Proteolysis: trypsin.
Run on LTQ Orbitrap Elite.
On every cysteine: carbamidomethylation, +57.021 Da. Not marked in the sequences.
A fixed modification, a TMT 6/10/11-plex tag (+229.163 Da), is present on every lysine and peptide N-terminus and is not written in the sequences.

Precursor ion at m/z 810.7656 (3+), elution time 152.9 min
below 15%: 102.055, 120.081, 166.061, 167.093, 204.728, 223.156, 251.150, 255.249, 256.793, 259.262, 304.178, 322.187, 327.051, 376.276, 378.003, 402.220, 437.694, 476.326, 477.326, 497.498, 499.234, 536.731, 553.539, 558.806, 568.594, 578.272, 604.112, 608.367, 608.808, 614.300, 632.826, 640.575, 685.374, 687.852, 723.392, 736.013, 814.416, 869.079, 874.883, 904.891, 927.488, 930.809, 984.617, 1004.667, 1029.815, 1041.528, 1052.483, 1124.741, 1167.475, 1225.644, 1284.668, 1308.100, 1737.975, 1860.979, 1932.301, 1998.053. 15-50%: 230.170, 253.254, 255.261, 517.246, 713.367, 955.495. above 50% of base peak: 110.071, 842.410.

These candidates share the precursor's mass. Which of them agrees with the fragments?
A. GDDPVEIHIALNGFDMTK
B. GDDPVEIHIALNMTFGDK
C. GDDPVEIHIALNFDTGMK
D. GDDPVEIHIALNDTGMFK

Option A: GDDPVEIHIALNGFDMTK. The number of matched b and y ions is 13 for A, 10 for B, 10 for C and 10 for D.

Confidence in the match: 99%
Explained peaks: {"842.410": "b6", "110.071": "H immonium", "517.246": "b3", "955.495": "b7", "713.367": "b5", "230.170": "cleaved tag", "814.416": "a6", "614.300": "b4", "685.374": "a5", "608.367": "y3", "927.488": "y6", "251.150": "int. IH", "376.276": "y1", "223.156": "int. IH-CO", "723.392": "y4", "1225.644": "y9", "477.326": "y2", "1041.528": "y7", "102.055": "E immonium", "402.220": "b2", "499.234": "b3-H2O", "120.081": "F immonium", "322.187": "int. HIA"}